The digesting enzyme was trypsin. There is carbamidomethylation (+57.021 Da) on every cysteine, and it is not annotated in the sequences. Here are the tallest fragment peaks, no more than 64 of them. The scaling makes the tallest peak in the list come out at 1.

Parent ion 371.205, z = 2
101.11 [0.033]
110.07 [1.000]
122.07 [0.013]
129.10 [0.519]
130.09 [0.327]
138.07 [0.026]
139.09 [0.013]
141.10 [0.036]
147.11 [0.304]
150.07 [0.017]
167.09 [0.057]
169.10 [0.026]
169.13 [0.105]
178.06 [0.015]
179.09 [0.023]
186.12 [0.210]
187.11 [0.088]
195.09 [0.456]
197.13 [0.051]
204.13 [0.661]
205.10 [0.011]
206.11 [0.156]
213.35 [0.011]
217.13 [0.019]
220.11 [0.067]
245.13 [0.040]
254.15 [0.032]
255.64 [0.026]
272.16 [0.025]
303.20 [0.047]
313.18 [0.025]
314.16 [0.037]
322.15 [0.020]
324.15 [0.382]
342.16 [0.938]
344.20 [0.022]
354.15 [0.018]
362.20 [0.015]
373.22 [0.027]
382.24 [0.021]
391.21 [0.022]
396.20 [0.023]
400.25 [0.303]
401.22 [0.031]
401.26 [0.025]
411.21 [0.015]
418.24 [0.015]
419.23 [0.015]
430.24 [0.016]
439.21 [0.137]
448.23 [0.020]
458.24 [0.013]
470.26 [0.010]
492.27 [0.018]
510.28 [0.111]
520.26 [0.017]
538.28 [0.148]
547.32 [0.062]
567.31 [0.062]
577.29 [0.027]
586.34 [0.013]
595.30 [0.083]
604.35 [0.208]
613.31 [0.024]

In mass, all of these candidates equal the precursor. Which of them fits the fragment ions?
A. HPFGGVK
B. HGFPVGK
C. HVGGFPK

Select B (HGFPVGK). Matching b and y ions: 7 for A, 12 for B and 3 for C.

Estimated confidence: high, 99%
Peak identities:
101.11,Imm-K
110.07,Imm-H
129.10,y1-H2O+
130.09,y1-NH3+
147.11,y1+
167.09,a2+
169.13,int. PV-CO
186.12,y2-H2O+
187.11,y2-NH3+
195.09,b2+
197.13,int. PV
204.13,y2+
205.10,int. GF
217.13,int. FP-CO
220.11,b4++
245.13,int. FP
254.15,int. PVG
303.20,y3+
314.16,a3+
324.15,b3-H2O+
342.16,b3+
344.20,int. FPV
362.20,precursor-H2O++
382.24,y4-H2O+
400.25,y4+
401.22,int. GFPV
411.21,a4+
439.21,b4+
510.28,a5+
538.28,b5+
547.32,y5+
567.31,a6+
577.29,b6-H2O+
595.30,b6+
604.35,y6+